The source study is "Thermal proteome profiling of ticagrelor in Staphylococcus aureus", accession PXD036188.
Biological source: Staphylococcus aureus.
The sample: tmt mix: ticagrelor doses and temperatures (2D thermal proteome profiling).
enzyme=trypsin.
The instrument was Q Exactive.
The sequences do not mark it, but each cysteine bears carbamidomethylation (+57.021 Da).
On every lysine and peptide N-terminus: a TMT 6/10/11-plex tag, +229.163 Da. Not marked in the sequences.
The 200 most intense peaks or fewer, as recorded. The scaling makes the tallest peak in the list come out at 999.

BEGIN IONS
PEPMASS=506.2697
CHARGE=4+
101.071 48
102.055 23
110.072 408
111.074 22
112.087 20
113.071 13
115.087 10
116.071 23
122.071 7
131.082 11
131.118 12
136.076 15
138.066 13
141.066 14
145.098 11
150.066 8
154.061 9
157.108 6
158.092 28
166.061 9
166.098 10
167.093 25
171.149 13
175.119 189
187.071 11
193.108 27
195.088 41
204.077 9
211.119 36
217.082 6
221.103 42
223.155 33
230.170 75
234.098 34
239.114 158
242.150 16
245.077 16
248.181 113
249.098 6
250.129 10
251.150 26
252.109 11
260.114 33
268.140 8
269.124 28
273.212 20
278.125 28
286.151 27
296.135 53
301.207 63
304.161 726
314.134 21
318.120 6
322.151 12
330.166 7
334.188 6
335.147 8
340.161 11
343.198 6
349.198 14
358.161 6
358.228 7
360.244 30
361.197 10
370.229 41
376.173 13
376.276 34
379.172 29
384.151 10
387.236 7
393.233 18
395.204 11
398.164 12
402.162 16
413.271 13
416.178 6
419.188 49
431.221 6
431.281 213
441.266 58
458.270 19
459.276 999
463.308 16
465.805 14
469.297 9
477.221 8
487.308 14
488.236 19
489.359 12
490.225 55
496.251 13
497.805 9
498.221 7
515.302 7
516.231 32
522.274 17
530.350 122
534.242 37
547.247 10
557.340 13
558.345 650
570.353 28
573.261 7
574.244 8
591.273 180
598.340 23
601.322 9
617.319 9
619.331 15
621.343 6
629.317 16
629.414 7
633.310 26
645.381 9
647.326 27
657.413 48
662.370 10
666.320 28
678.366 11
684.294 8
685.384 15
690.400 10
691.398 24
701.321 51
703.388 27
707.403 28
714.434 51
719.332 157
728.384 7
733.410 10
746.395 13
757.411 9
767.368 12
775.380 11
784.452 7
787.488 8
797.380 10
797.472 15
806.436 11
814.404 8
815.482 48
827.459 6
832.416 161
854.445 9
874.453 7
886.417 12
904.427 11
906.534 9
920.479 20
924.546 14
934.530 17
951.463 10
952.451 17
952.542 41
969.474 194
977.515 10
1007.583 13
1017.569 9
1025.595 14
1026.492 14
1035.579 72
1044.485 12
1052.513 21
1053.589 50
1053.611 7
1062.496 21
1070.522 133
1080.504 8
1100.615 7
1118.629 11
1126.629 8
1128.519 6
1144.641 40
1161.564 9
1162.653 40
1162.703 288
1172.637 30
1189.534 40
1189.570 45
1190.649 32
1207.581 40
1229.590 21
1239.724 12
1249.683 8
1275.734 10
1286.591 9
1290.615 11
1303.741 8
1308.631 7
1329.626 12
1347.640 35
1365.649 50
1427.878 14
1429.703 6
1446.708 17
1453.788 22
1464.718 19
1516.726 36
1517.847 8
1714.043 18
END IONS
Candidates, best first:
* ASAVVGTHTHIQTADER (very high, 99%)
PTMs: only the fixed ones | Molecular formula: C82[13C]4H141N26[15N]O29 | Theoretical neutral mass: 2021.0493 Da | Mass error: +0.2 ppm | Share of listed intensity explained: 74% | Cleavages seen: 15 of 16 | Precursor neutral mass: 2021.050 Da | Residues whose order the peaks leave open: S2-A3
Interpreted peaks: Imm-Q (101.071), Imm-E (102.055), Imm-H (110.072), Imm-H isotope (111.074), Imm-R-NH3 (112.087), y1-H2O (157.108), y1-NH3 (158.092), y1 (175.119), int AD (187.071), int TH-CO (211.119), int DE-CO (217.082), int TH-H2O (221.103), int HI-CO (223.155), tag ion (230.170), int TH (239.114), int IQ (242.150), int DE (245.077), int HI (251.150), a1 (273.212), int GTH-H2O (278.125), y2-H2O (286.151), int GTH (296.135), b1 (301.207), y2 (304.161), int THT-H2O (322.151), int THT (340.161), int IQT (343.198), int HTH-H2O (358.161), a2 (360.244), b2-H2O (370.229), int HTH (376.173), int VGTH (395.204), y3-NH3 (402.162), int QTAD (416.178), y3 (419.188), y16++++ (431.221), a3 (431.281), b3-H2O (441.266), b3 (459.276), int THTH (477.221), y4 (490.225), a4 (530.350), b4 (558.345), y5-H2O (573.261), y5-NH3 (574.244), y5 (591.273), a5 (629.414), b5 (657.413), y6-H2O (701.321), b6 (714.434), y6 (719.332), a7 (787.488), b7-H2O (797.472), y7-H2O (814.404), b7 (815.482), y7 (832.416), a8 (924.546), b8-H2O (934.530), y8-H2O (951.463), y8-NH3 (952.451), b8 (952.542), y8 (969.474), a9 (1025.595), b9-H2O (1035.579), y9-H2O (1052.513), b9 (1053.589), y9 (1070.522), a10 (1162.653), b10-H2O (1172.637), y10-H2O (1189.570), b10 (1190.649), y10 (1207.581), a11 (1275.734), y11-H2O (1290.615), b11 (1303.741), y11 (1308.631), y12-H2O (1347.640), y12 (1365.649), y13-H2O (1446.708), y13 (1464.718)